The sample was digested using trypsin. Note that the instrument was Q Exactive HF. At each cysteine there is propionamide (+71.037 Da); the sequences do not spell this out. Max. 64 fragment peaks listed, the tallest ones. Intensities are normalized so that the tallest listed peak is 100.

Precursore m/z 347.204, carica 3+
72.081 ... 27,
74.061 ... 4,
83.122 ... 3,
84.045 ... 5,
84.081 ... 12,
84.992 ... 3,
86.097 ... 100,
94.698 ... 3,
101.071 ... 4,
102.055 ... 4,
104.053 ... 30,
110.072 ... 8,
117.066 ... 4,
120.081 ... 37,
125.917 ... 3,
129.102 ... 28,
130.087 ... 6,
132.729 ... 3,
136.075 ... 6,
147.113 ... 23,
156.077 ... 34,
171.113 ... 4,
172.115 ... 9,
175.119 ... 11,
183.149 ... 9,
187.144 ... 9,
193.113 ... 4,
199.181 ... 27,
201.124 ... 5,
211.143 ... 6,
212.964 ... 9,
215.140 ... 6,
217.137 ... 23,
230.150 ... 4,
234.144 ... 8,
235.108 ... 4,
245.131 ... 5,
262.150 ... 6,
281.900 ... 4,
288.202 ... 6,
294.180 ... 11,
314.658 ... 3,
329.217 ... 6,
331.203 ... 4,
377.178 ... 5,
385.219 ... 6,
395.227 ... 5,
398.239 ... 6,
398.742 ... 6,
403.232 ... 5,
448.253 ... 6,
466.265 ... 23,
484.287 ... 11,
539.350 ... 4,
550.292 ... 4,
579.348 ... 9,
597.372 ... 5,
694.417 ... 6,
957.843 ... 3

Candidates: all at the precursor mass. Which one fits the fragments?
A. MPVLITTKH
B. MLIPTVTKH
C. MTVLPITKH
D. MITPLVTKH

Selected: D, MITPLVTKH. The matched b and y ions number 3 for A, 6 for B, 3 for C and 8 for D.

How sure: 0.99
Ions assigned: 86.10 = imm. L/I, 156.08 = y1+, 104.05 = imm. M, 72.08 = imm. V, 217.14 = a2+, 84.08 = imm. K-NH3, 484.29 = y4+, 187.14 = internal IT-CO, 183.15 = internal PL-CO, 110.07 = imm. H, 329.22 = internal VTK, 694.42 = y6+, 215.14 = internal IT, 211.14 = internal PL, 385.22 = y3+, 398.74 = y7++ isotope, 398.24 = y7++, 201.12 = internal VT, 597.37 = y5+, 245.13 = b2+, 230.15 = internal TK, 74.06 = imm. T, 193.11 = y3++